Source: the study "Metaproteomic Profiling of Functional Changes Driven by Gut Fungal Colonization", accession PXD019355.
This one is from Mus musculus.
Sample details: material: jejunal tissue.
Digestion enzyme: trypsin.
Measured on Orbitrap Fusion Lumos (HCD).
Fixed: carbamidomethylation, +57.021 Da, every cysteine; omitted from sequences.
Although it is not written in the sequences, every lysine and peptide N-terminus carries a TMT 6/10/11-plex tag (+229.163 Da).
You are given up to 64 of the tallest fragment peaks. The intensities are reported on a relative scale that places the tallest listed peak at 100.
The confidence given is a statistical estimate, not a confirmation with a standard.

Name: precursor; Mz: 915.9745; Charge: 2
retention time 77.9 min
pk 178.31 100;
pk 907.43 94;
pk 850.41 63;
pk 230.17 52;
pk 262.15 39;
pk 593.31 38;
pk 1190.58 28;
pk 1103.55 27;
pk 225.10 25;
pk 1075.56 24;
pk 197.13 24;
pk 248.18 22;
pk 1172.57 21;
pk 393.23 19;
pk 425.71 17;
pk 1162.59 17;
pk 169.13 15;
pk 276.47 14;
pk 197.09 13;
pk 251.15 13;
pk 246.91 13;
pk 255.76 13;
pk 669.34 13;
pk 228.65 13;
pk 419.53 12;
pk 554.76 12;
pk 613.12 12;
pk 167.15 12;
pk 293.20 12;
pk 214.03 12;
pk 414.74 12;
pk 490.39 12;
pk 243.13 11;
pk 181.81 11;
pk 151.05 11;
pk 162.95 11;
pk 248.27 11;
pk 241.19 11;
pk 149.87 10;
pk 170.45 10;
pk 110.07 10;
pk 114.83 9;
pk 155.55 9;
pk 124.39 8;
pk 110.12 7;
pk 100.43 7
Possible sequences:
1) YAEAGEGPVSHLATTV	0.80
Peak identities:
* 110.07 = immonium H
* 230.17 = intact tag
* 393.23 = b1+
* 593.31 = b3+
* 850.41 = b6+
* 907.43 = b7+
* 1075.56 = a9+
* 1103.55 = b9+
* 1162.59 = a10+
* 1172.57 = b10-H2O+
* 1190.58 = b10+